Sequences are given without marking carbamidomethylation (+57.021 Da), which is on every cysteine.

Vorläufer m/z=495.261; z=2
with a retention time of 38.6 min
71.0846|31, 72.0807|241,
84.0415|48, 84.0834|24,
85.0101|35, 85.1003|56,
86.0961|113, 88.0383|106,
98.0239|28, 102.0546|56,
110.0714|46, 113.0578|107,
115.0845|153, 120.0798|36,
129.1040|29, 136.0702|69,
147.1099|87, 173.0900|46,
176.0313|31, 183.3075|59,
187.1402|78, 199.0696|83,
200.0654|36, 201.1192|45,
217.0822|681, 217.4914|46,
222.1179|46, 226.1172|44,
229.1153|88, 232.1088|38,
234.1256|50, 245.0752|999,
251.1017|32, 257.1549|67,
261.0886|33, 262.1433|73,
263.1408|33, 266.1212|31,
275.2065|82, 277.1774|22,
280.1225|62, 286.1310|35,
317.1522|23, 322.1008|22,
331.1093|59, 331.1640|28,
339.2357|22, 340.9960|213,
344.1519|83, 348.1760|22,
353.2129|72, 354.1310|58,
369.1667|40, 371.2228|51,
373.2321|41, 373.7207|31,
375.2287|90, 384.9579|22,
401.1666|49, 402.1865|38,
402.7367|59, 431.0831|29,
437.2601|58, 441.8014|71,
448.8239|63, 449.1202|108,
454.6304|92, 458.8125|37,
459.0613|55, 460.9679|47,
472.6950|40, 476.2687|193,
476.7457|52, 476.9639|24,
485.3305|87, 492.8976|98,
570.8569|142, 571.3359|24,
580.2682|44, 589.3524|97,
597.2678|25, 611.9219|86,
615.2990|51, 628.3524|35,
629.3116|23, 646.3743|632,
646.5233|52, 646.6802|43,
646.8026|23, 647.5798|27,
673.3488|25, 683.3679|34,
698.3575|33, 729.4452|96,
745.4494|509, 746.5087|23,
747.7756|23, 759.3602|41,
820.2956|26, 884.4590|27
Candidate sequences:
1. DEVGLTLDK (0.99)
Molecular formula: C42H72N10O17; Calculated mass: 988.5077 Da; Share of listed intensity explained: 50%; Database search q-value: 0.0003; Neutral mass: 988.507 Da; Residues the ladder does not order: D1-E2
Labelled peaks:
72.0807 → imm V
86.0961 → imm L/I
88.0383 → a1
102.0546 → imm E
129.1040 → y1-H2O
147.1099 → y1
217.0822 → a2
245.0752 → b2
262.1433 → y2
344.1519 → b3
373.2321 → y7^2+
375.2287 → y3
401.1666 → b4
476.2687 → y4
571.3359 → y5-H2O
589.3524 → y5
615.2990 → b6
646.3743 → y6
745.4494 → y7

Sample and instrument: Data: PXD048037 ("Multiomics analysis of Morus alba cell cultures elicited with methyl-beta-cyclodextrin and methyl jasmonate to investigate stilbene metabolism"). The biological material was derived from Morus alba. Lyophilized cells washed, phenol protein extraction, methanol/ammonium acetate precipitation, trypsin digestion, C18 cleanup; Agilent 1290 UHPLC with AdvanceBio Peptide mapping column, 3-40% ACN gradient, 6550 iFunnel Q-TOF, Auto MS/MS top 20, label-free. Protein digestion was performed with trypsin. Acquisition details: instrument 6550 iFunnel Q-TOF LC/MS, fragmentation CID.